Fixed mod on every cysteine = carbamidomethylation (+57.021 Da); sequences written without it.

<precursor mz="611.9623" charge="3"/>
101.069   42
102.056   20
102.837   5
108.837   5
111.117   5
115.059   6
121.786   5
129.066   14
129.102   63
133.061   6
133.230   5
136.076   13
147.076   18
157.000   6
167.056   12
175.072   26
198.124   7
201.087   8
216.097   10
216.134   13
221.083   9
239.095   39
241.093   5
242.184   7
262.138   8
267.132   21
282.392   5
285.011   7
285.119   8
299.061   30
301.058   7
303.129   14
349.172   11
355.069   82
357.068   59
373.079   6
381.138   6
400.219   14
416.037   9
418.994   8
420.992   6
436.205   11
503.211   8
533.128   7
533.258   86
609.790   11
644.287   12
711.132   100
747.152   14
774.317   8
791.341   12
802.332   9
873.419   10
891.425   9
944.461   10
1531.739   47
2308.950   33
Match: SSQAELKEAVEEPSSKD
Match probability: 99%
Modifications: none
Theoretical neutral mass: 1832.8640 Da
Error: +0.6 ppm
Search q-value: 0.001
Source protein: Chromogranin-A (CHGA, P10645)
Residues the ladder does not order: A4-E5, K7-E8, K16-D17
Fragment annotation: 101.069: imm. Q, 102.056: imm. E, 147.076: a2, 175.072: b2, 262.138: y2, 267.132: y5++, 285.119: b3-H2O, 303.129: b3, 349.172: y3, 400.219: internal PSSK, 436.205: y4, 503.211: b5, 533.258: y5, 609.790: y11++, 644.287: y6-H2O, 774.317: y7-NH3, 791.341: y7, 873.419: b8, 944.461: b9, 1531.739: y14

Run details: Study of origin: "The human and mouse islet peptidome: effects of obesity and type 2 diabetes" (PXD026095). Species in the dataset: Homo sapiens and Mus musculus. Prep note: protease digestion skipped. MS used: Q Exactive.